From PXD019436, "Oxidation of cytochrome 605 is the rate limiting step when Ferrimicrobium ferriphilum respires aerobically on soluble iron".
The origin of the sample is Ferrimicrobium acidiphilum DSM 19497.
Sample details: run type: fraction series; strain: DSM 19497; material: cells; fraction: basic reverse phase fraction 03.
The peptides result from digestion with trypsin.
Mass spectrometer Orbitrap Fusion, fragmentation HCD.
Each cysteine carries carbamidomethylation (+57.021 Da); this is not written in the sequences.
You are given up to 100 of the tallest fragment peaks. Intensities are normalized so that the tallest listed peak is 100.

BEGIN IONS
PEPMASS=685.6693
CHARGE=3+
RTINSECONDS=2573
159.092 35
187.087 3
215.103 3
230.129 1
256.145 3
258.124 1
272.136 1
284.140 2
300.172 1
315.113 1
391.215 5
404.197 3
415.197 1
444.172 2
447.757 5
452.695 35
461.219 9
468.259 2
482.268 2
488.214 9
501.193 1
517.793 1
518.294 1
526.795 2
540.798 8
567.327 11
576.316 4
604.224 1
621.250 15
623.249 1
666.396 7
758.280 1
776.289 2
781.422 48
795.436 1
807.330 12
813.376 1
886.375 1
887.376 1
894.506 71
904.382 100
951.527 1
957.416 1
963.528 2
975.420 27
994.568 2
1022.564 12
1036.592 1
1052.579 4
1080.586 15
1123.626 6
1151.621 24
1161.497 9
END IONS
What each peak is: 404.197 is y_3 +PCK, 461.219 is y_4 +G, 621.250 is y_5 +C, 807.330 is y_6 +W, 904.382 is y_7 +P, 452.695 is y_7^2, 975.420 is y_8 +A, 488.214 is y_8^2, 1161.497 is y_9 +W, 272.136 is b_2 +DR, 468.259 is b_4 +PV, 567.327 is b_5 +V, 666.396 is b_6 +V, 781.422 is b_7 +D, 391.215 is b_7^2, 894.506 is b_8 +L, 447.757 is b_8^2, 1080.586 is b_9 +W, 540.798 is b_9^2, 1151.621 is b_10 +A, 576.316 is b_10^2, 604.224 is y_5-17, 1123.626 is a_10, 215.103 is int. VD, 230.129 is int. WA-28, 256.145 is int. PW-28, 258.124 is int. WA, 284.140 is int. PW, 300.172 is int. LW, 315.113 is int. CGP, 415.197 is int. DLW, 444.172 is int. PWC, 501.193 is int. PWCG, 758.280 is int. PWCGPC, 159.092 is Imm-W
Proposed sequence: DRPVVVDLWAPWCGPCK [99%]
Chemical formula: C93H139N25O24S2
Precursor mass error: -0.3 ppm
Intensity explained: 92%
Bonds covered: 12 of 16
Residues the ladder does not order: D1-R2, P3-V4, P15-K17